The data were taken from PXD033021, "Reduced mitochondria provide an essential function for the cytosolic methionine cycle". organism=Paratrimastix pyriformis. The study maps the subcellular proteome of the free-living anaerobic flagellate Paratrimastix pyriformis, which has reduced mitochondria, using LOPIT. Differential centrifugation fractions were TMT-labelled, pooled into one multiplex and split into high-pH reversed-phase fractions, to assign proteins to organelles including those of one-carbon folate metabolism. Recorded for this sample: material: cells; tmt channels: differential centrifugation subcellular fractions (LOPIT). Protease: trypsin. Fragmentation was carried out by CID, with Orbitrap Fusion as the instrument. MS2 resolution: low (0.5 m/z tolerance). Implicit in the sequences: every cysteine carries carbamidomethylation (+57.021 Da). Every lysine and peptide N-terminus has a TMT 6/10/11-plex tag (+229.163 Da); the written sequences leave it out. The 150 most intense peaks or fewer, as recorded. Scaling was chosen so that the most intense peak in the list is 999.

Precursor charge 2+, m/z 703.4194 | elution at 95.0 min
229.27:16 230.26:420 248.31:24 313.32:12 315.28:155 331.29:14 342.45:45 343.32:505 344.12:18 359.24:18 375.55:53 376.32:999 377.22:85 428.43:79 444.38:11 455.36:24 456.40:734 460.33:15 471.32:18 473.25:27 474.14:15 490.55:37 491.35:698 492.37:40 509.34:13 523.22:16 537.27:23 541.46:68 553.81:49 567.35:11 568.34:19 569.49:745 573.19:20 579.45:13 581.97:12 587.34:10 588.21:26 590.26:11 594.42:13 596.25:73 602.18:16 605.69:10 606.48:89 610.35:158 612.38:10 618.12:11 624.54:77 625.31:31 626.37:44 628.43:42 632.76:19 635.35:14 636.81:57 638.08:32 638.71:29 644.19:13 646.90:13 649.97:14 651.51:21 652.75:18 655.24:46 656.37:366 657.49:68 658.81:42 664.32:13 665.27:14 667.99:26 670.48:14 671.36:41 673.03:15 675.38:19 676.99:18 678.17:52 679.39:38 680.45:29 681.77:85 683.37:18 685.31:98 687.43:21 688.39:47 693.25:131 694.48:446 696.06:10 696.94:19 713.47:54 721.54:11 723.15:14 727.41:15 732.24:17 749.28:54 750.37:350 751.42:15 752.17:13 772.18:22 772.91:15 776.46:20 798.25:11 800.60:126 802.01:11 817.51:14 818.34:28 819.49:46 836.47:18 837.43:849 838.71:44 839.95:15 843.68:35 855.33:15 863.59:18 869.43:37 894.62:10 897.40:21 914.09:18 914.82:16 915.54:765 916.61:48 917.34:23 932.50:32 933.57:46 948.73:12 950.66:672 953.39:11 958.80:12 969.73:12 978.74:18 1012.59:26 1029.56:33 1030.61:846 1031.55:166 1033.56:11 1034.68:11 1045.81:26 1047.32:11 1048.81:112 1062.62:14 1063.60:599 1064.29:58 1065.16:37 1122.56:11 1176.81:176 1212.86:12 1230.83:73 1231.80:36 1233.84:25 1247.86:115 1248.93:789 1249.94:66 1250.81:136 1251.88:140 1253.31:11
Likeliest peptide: LLLSGSDDK
Confidence: 99%
PTMs: only the fixed ones
Mass error: +0.9 ppm
Intensity explained: 67%
Backbone bonds with an ion: 8 of 8
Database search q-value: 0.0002
From protein: POC1 centriolar protein A (PAPYR_7400, A0ABQ8UD82)
Position in protein: 116-124
Protein's organism: Paratrimastix pyriformis
Residues the ladder does not order: none
Peak annotations:
| m/z | ion |
|---|---|
| 315.28 | a1 |
| 343.32 | b1 |
| 376.32 | y1 |
| 377.22 | y1 13C |
| 428.43 | a2 |
| 456.40 | b2 |
| 473.25 | y2-H2O |
| 491.35 | y2 |
| 492.37 | y2 13C |
| 541.46 | a3 |
| 569.49 | b3 |
| 606.48 | y3 |
| 656.37 | b4 |
| 657.49 | b4 13C |
| 693.25 | y4 |
| 694.48 | precursor-H2O^2 |
| 713.47 | b5 |
| 750.37 | y5 |
| 751.42 | y5 13C |
| 800.60 | b6 |
| 819.49 | y6-H2O |
| 837.43 | y6 |
| 915.54 | b7 |
| 916.61 | b7 13C |
| 932.50 | y7-H2O |
| 933.57 | y7-NH3 |
| 950.66 | y7 |
| 1012.59 | b8-H2O |
| 1030.61 | b8 |
| 1031.55 | b8 13C |
| 1063.60 | y8 |